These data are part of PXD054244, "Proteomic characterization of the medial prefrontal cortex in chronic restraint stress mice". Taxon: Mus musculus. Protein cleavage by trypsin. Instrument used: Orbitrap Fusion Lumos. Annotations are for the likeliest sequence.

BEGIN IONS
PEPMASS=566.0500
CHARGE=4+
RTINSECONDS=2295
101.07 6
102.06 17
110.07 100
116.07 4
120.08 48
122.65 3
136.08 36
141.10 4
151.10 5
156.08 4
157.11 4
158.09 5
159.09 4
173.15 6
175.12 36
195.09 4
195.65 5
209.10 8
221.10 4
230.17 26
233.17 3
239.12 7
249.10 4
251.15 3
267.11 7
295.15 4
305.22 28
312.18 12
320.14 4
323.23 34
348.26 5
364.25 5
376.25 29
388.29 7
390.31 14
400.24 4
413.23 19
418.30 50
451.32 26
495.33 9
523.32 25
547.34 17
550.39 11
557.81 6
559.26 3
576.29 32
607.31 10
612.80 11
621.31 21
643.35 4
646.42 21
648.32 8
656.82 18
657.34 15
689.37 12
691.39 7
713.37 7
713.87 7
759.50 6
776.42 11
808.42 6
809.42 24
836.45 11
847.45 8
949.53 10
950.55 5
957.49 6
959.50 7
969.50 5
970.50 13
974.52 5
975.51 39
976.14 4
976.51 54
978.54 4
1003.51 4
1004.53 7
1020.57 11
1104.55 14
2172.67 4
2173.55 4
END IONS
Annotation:
110.07,immonium H
418.30,b1
120.08,immonium F
975.51,b6
175.12,y1
136.08,immonium Y
576.29,y4
305.22,tag ion
621.31,b8++
413.23,y3
656.82,b9++
547.34,b2
102.06,immonium E
1104.55,b7
390.31,a1
689.37,y5
312.18,y2
836.45,y6
1020.57,y8
776.42,b4
612.80,b8-NH3++
949.53,y7
648.32,b9-NH3++
209.10,internal-HA
847.45,b5
713.87,b10++ iso1
239.12,internal-TH
267.11,internal-EH
713.37,b10++
101.07,immonium Q
957.49,b6-H2O
158.09,y1-NH3
295.15,y2-NH3
221.10,internal-TH-H2O
157.11,y1-H2O
249.10,internal-EH-H2O
559.26,y4-NH3
Suggested sequence: [TMTpro]-LENDAQEHALFLYTHR (very high)
PTMs: a TMTpro tag on the N-terminus | Formula: C95[13C]7H154N26[15N]2O30 | Monoisotopic mass: 2260.1561 Da | Error: +6.5 ppm | Matched intensity: 60% | From protein: Type II inositol 1,4,5-trisphosphate 5-phosphatase (Inpp5b, Q8K337) | Position in protein: 43-58 | Organism: Mus musculus | Measured neutral mass: 2260.171 Da | Order not shown by the fragments: N3-D4